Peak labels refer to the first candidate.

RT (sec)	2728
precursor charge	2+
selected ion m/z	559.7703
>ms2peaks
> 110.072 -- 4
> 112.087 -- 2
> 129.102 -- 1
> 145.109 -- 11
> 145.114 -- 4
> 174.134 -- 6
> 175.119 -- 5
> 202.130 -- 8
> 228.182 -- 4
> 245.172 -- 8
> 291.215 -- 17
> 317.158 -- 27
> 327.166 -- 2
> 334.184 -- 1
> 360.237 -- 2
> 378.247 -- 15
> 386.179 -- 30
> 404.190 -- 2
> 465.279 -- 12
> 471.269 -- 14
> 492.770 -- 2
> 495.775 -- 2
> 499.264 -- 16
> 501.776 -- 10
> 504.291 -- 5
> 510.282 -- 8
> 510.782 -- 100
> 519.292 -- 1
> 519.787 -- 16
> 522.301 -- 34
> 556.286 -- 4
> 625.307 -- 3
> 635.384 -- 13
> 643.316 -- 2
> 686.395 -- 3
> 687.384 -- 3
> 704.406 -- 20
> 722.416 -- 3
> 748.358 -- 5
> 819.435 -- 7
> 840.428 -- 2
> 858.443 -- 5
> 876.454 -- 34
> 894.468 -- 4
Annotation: 291.215 (y1 +K[iTRAQ4plex]), 378.247 (y2 +S), 465.279 (y3 +S), 522.301 (y4 +G), 635.384 (y5 +I), 202.130 (b1 +[iTRAQ4plex]-G), 317.158 (b2 +D), 360.237 (y2-H2O), 504.291 (y4-H2O), 704.406 (y6-H3PO4), 819.435 (y7-H3PO4), 386.179 (b3-H3PO4), 499.264 (b4-H3PO4), 556.286 (b5-H3PO4), 643.316 (b6-H3PO4), 174.134 (a1), 510.782 (precursor-H3PO4++), 145.109 (whole tag)
Proposed sequence: [iTRAQ4plex]-GDS[Phospho]IGSSK[iTRAQ4plex] (99%)
PTMs: an iTRAQ 4-plex tag on the N-terminus, phosphorylation on S3 and an iTRAQ 4-plex tag on K8
Formula: C37[13C]6H76N11[15N]2O19P
Theoretical neutral mass: 1117.5260 Da
Mass error: +0.0 ppm
From protein: R3H domain-containing protein 2 (R3hdm2, Q80TM6)
Organism: Mus musculus
Observed mass: 1117.526 Da

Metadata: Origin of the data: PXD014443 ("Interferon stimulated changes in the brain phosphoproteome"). Species sampled: Mus musculus. Experimental condition: material: primary astrocytes; extract: singly phosphorylated peptides; fraction: 2. Digestion was done with trypsin. Data were collected on Q Exactive.